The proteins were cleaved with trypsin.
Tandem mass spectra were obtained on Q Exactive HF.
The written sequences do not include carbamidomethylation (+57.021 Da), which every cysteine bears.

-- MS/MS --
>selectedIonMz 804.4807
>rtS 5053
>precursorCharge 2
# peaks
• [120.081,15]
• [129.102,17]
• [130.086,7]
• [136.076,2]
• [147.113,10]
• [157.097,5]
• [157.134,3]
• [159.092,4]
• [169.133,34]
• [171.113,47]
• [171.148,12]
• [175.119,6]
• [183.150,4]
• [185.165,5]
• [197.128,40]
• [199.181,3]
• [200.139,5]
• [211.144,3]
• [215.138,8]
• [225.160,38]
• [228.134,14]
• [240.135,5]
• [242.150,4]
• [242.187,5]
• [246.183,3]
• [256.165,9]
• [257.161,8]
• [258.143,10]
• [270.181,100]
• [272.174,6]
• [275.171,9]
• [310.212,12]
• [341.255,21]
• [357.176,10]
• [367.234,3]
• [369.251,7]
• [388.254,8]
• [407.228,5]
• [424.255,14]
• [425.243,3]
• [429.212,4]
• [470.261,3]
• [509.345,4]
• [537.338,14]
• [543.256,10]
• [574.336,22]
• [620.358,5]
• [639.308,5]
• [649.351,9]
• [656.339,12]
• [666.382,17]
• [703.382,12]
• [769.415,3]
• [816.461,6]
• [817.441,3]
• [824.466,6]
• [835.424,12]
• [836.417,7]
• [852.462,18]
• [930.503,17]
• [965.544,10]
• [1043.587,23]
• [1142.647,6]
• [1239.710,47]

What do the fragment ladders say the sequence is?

The neutral mass is 1606.947 Da for the 2+ precursor at m/z 804.4807.

y ladder as read from the C-terminus, with water plus a proton (19.018) as the base:
y1 147.113: +128.095 = K
y2 275.171: +128.058 = Q
y3 388.254: +113.083 = L/I
y4 574.336: +186.082 = W
y5 703.382: +129.046 = E
y6 816.461: +113.079 = L/I
y7 930.503: +114.042 = N
y8 1043.587: +113.084 = L/I
y9 1142.647: +99.060 = V
y10 1239.710: +97.063 = P
From the last y ion to the intact peptide (MH+): 368.24 = an unread stretch

b ladder as read from the N-terminus, with a proton (1.007) as the base:
b2 171.113: +170.106 = a gap, perhaps A + V, or G + L/I
b3 270.181: +99.068 = V
b4 369.251: +99.070 = V

Combined: [170.106 Da]VVPVLNLEWLQK. These steps give only the mass of each gap. Mass does not tell L from I, so L stands for either.

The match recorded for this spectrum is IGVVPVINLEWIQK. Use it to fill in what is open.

IG weighs 170.106, for the gap of 170.106.
Calculated mass 1606.945 Da; observed 1606.947 Da.

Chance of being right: 0.99
Fragment annotation: 129.102: y1-18, 130.086: y1-17, 147.113: y1, 157.097: int. GV, 159.092: imm W, 169.133: int. VP-28, 171.113: b2, 197.128: int. VP, 200.139: int. IN-28, 228.134: int. IN, 242.150: int. IQ, 242.187: a3, 256.165: int. GVV, 257.161: y2-18, 258.143: y2-17, 270.181: b3, 275.171: y2, 310.212: int. PVI, 341.255: a4, 357.176: int. NLE, 369.251: b4, 388.254: y3, 424.255: int. PVIN, 429.212: int. LEW, 470.261: int. INLE, 537.338: int. PVINL, 543.256: int. NLEW, 574.336: y4, 620.358: y10(2+), 666.382: int. PVINLE, 703.382: y5, 816.461: y6, 930.503: y7, 1043.587: y8, 1142.647: y9, 1239.710: y10